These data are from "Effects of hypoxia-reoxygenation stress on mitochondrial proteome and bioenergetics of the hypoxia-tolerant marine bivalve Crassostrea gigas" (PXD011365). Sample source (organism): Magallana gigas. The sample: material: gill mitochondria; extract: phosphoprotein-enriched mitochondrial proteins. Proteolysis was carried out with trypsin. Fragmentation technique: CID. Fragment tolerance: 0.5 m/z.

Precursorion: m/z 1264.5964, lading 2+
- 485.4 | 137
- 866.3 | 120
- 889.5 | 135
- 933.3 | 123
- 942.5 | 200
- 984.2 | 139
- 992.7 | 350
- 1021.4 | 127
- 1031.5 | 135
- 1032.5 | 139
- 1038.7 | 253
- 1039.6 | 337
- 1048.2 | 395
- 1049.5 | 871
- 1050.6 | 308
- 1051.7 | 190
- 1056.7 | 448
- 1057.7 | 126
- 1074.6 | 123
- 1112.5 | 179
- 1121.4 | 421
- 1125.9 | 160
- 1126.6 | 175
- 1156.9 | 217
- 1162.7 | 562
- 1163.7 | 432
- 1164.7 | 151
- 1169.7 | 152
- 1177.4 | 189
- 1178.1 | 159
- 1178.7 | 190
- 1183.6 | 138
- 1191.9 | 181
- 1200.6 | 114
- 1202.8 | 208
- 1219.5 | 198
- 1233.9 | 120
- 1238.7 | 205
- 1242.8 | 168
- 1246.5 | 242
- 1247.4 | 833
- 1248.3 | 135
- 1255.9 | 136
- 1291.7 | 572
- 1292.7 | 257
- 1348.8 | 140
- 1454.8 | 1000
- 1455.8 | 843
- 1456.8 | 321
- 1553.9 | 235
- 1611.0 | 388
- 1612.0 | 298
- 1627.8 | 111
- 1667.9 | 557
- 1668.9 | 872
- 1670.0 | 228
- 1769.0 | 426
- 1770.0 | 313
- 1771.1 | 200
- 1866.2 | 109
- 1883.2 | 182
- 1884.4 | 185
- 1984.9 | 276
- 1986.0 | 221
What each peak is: 485.4 (y4+), 889.5 (y7+ +C[Propionamide]TE), 1049.5 (y8+ +C[Carbamidomethyl]), 1162.7 (y9+ +I), 1291.7 (y10+ +E), 1454.8 (y11+ +Y), 1553.9 (y12+ +V), 1611.0 (y13+ +G), 1667.9 (y14+ +G), 1769.0 (y15+ +T), 992.7 (y17++ +TN), 1056.7 (y18++ +Q), 1121.4 (y19++ +E), 1074.6 (b11+), 1191.9 (b21++), 1031.5 (y8-H2O+), 1032.5 (y8-NH3+), 1348.8 (b13-H2O+), 1255.9 (prec-H2O++), 1050.6 (y8+ isotope), 1163.7 (y9+ isotope), 1292.7 (y10+ isotope), 1455.8 (y11+ isotope), 1612.0 (y13+ isotope), 1770.0 (y15+ isotope)
Suggested sequence: SSLEQTNTGGVYEIC[Carbamidomethyl]C[Propionamide]TEKPLK
Estimated confidence: fair
Competing matches: n/a